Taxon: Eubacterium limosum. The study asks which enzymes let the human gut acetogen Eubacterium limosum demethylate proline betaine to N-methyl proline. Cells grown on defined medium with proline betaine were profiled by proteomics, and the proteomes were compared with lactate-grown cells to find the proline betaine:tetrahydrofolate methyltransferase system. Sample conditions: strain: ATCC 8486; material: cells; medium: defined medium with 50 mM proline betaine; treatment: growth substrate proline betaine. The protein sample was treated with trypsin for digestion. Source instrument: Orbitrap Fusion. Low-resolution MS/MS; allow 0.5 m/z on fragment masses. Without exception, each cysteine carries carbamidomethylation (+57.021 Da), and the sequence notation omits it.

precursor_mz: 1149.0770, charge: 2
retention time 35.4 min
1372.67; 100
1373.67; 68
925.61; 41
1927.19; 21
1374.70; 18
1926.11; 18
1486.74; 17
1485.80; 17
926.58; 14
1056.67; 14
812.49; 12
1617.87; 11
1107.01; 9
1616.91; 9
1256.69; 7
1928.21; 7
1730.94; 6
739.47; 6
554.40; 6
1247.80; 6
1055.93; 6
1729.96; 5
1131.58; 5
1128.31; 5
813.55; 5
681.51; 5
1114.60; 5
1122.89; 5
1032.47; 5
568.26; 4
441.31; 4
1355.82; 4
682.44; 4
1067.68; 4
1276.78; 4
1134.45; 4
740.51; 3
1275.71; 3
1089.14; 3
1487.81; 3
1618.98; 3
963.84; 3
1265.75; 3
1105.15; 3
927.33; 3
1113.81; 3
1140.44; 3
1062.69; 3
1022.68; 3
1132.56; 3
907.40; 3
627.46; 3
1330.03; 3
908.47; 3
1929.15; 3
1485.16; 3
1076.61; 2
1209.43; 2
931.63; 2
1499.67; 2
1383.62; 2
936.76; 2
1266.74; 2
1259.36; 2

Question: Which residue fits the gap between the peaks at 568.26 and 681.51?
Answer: With a residue mass of 113.08, leucine or isoleucine (L/I) matches the gap of 113.25.

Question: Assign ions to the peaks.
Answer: 931.63 (y7), 1032.47 (y8 +T), 1275.71 (y10 +GW), 1372.67 (y11 +P), 1485.80 (y12 +I), 1616.91 (y13 +M), 1729.96 (y14 +L), 1926.11 (y16 +PV), 568.26 (b6), 681.51 (b7 +L), 812.49 (b8 +M), 925.61 (b9 +I), 1022.68 (b10 +P), 1265.75 (b12 +GW), 1062.69 (b11-NH3), 1247.80 (b12-H2O), 813.55 (b8 13C), 926.58 (b9 13C), 1266.74 (b12 13C), 1373.67 (y11 13C), 1486.74 (y12 13C), 1617.87 (y13 13C), 1730.94 (y14 13C), 1927.19 (y16 13C)

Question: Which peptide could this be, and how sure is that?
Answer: GEGKPVLMIPGWTCTTQFFK
Chance of being right: 99%

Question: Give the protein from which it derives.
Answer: Alpha/beta hydrolase (B2M23_19705, A0AAC9QY62), residues 18 to 37.